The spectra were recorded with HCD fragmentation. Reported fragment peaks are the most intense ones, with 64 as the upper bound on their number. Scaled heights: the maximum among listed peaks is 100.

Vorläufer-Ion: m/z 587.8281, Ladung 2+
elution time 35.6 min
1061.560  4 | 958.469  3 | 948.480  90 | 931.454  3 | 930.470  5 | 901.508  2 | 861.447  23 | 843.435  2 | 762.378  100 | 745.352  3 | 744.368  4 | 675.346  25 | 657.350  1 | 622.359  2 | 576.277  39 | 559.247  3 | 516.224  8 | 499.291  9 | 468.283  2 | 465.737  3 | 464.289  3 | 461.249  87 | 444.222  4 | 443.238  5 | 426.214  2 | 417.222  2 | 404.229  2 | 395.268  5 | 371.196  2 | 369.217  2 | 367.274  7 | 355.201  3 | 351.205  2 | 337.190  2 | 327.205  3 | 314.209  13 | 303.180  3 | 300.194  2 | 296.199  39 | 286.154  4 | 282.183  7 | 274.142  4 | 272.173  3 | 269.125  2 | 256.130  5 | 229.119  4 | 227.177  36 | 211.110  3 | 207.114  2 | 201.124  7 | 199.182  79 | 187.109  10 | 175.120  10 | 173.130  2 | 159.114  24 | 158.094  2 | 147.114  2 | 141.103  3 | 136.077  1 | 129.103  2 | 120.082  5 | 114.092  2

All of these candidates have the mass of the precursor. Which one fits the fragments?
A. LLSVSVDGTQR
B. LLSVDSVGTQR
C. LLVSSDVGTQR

Answer: A
For the b and y ions, the match counts are 12 for A, 10 for B and 9 for C.

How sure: 0.99
Interpreted peaks: y1+ 175.120 | y2+ 303.180 | y3+ 404.229 | y4+ 461.249 | y5+ 576.277 | y6+ 675.346 | y7+ 762.378 | y8+ 861.447 | y9+ 948.480 | y10+ 1061.560 | b2+ 227.177 | b3+ 314.209 | y1-NH3+ 158.094 | y2-NH3+ 286.154 | y4-H2O+ 443.238 | y4-NH3+ 444.222 | y5-NH3+ 559.247 | y7-H2O+ 744.368 | y7-NH3+ 745.352 | y8-H2O+ 843.435 | y9-H2O+ 930.470 | y9-NH3+ 931.454 | y9-H2O++ 465.737 | b3-H2O+ 296.199 | b4-H2O+ 395.268 | a2+ 199.182 | internal-SV-CO 159.114 | internal-LS-CO 173.130 | internal-SV 187.109 | internal-LS 201.124 | internal-SVS-H2O 256.130 | internal-SVS 274.142 | internal-LSV-H2O 282.183 | internal-LSV 300.194